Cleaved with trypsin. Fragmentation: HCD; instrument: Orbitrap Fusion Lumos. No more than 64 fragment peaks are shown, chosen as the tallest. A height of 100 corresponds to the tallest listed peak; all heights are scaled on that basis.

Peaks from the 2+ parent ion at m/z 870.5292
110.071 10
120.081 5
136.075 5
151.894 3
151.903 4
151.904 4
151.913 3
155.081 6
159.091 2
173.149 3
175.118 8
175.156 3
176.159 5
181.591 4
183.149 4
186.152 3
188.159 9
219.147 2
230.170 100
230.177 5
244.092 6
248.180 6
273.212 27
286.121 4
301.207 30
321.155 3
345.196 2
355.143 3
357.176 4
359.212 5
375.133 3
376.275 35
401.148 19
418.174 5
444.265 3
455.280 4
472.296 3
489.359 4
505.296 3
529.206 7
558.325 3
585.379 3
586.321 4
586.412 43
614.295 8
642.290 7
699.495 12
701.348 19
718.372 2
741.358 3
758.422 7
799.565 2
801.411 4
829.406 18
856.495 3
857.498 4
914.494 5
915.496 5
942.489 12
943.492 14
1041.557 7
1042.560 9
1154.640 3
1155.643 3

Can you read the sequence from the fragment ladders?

The precursor m/z of 870.5292 at charge 2+ translates to a neutral mass of 1739.044 Da.

y series, read from the C-terminus, starting from water plus a proton (19.018):
y1 376.275: +357.257 = K(+229.16)
y2 489.359: +113.084 = L/I
y3 586.412: +97.053 = P
y4 699.495: +113.083 = L/I
Taking the last y ion from MH+ leaves 1040.56 = a gap, not read here

Stepping through the b ions from the N-terminus, beginning from a proton (1.007):
b1 301.207: +300.200 = A with the terminal +229.16
b3 455.280: +154.073 = a gap that may be G + P (this step gives no order)
b4 586.321: +131.041 = M
b5 701.348: +115.027 = D
b6 829.406: +128.058 = Q
b7 942.489: +113.083 = L/I
b8 1041.557: +99.068 = V
b9 1154.640: +113.083 = L/I
End of the b ladder to MH+ - H2O: 567.40 = a gap, not read here

What the steps support is [+229.1629]-A[154.073 Da]MDQLVLPLK[+229.1629]; they leave the rest open. Leu and Ile weigh the same, so both are written L.

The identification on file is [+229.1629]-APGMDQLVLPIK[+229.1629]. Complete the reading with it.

PG weighs 154.074, for the gap of 154.073.
The whole peptide comes to 1739.042 Da, against 1739.044 measured.

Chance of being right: 0.99
Assignments: 376.275 -> y1, 489.359 -> y2, 586.412 -> y3, 699.495 -> y4, 301.207 -> b1, 455.280 -> b3, 586.321 -> b4, 701.348 -> b5, 829.406 -> b6, 942.489 -> b7, 1041.557 -> b8, 1154.640 -> b9, 273.212 -> a1, 558.325 -> a4, 801.411 -> a6, 914.494 -> a7, 286.121 -> internal-PGM, 357.176 -> internal-DQL, 375.133 -> internal-MDQ, 401.148 -> internal-PGMD, 529.206 -> internal-PGMDQ, 642.290 -> internal-PGMDQL, 230.170 -> cleaved tag, 943.492 -> b7 isotope, 1042.560 -> b8 isotope, 1155.643 -> b9 isotope